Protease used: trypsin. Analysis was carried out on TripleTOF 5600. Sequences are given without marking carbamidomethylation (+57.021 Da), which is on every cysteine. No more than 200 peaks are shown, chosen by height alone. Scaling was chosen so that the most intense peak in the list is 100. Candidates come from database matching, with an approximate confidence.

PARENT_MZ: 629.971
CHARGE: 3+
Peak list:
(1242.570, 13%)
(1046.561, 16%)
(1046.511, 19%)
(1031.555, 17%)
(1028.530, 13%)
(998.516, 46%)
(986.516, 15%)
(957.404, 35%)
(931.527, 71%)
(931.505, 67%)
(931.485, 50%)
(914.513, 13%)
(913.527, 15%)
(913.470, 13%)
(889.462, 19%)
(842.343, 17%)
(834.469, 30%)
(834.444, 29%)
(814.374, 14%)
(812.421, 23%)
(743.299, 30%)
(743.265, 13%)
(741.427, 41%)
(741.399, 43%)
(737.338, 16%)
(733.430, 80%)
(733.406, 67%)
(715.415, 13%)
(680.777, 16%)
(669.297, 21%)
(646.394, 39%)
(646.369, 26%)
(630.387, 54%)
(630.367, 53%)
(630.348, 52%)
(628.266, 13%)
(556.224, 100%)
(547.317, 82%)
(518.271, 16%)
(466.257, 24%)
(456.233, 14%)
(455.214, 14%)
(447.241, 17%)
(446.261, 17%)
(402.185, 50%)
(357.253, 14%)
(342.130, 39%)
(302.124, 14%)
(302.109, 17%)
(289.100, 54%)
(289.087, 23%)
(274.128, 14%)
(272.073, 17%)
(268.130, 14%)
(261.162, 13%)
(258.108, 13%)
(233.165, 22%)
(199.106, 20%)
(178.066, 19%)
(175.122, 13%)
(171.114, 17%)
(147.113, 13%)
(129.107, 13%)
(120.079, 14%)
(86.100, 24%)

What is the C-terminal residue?
Arginine (R)

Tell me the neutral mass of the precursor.
Subtract 1.00728 from the m/z and multiply the result by 3: 1886.891 Da.

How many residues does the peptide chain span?
Peptide length = 17 residues.

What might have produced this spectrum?
CQLPEDVDPTSVTSALR, probability 0.99

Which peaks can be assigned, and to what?
175.122  y1+ +R
547.317  y5+
646.394  y6+ +V
733.430  y7+ +S
834.469  y8+ +T
931.527  y9+ +P
466.257  y9++
1046.561  y10+ +D
289.100  b2+ +CQ
402.185  b3+ +L
628.266  b5+ +PE
743.299  b6+ +D
957.404  b8+ +VD
715.415  y7-H2O+
913.527  y9-H2O+
914.513  y9-NH3+
1028.530  y10-H2O+
272.073  b2-NH3+
342.130  internal-PED
455.214  internal-LPED
556.224  internal-PEDVD
86.100  imm(L/I)

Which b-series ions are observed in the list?
b2, b3, b5, b6 and b8.